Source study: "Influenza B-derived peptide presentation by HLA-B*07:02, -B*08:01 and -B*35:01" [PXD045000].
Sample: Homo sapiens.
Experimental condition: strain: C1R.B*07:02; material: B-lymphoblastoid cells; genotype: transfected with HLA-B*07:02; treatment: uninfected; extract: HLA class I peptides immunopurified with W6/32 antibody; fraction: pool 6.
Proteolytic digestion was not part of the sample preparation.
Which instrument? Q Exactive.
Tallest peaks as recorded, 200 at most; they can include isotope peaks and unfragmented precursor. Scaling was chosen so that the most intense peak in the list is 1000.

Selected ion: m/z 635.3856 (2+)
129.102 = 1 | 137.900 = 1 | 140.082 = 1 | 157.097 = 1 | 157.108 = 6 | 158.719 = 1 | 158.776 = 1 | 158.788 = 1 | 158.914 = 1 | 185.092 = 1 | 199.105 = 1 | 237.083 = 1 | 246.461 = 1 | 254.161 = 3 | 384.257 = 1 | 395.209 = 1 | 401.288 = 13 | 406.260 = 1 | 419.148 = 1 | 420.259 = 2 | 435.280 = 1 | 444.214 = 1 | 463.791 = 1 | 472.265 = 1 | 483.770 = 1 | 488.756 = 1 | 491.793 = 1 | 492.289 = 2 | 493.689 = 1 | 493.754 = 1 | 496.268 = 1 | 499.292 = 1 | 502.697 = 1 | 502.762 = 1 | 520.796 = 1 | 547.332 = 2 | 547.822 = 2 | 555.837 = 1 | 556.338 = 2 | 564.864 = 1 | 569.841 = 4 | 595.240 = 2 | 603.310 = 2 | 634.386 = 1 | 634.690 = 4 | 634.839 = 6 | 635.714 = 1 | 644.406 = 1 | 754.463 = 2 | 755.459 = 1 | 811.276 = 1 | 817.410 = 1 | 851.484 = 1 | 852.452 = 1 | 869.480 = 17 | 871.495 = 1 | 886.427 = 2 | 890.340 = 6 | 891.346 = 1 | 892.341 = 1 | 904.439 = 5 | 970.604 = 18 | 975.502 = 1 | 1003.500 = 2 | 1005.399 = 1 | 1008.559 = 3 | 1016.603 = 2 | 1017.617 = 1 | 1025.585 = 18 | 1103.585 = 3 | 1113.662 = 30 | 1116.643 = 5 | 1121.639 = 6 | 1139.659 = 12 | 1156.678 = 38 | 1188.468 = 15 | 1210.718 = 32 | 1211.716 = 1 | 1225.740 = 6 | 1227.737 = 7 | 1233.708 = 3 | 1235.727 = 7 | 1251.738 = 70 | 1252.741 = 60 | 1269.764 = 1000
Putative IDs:
#1 RPASLTKDRLL | strong
Chemical formula: C55H100N18O16 | Calculated monoisotopic mass: 1268.7565 Da | Share of listed intensity explained: 76% | Bonds covered: 7 of 10 | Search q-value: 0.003 | Protein: Bcl-2-associated transcription factor 1 (BCLAF1, Q9NYF8) | Species: Homo sapiens
Fragment annotation:
b2 254.16
y3-NH3 384.26
b4-NH3 395.21
y3 401.29
y4-NH3 499.29
b10²⁺ 569.84
y5 644.41
b7 754.46
b7+i 755.46
b8-H2O 851.48
b8-NH3 852.45
b8 869.48
b9-NH3 1008.56
y9 1016.60
b9 1025.59
y10 1113.66
b10-NH3 1121.64
parent 1269.76